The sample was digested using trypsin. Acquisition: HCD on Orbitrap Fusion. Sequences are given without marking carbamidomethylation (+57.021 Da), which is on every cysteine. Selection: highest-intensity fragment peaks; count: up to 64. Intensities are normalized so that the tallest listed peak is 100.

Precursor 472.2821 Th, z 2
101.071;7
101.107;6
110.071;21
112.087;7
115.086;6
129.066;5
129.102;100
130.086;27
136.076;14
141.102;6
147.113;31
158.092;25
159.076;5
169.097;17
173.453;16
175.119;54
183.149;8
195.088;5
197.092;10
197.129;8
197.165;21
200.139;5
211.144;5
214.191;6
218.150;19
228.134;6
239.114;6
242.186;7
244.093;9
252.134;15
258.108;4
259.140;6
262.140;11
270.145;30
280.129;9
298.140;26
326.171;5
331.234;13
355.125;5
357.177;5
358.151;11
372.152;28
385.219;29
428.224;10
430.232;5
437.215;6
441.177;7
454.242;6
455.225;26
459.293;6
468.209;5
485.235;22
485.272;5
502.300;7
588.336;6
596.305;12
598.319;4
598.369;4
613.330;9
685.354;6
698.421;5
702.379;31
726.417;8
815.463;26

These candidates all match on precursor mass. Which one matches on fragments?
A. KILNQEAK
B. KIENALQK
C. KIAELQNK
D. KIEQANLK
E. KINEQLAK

E, peptide KINEQLAK.

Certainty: 99%
Peak identities: Imm-Q (101.071) | a1 (101.107) | y1-H2O (129.102) | y1-NH3 (130.086) | y1 (147.113) | y2-H2O (200.139) | a2 (214.191) | y2 (218.150) | b2 (242.186) | y3 (331.234) | int. INE (357.177) | int. NEQ (372.152) | y4 (459.293) | int. INEQ (485.235) | b4 (485.272) | y5 (588.336) | b5-NH3 (596.305) | b5 (613.330) | y6-NH3 (685.354) | a6 (698.421) | y6 (702.379) | b6 (726.417) | y7 (815.463)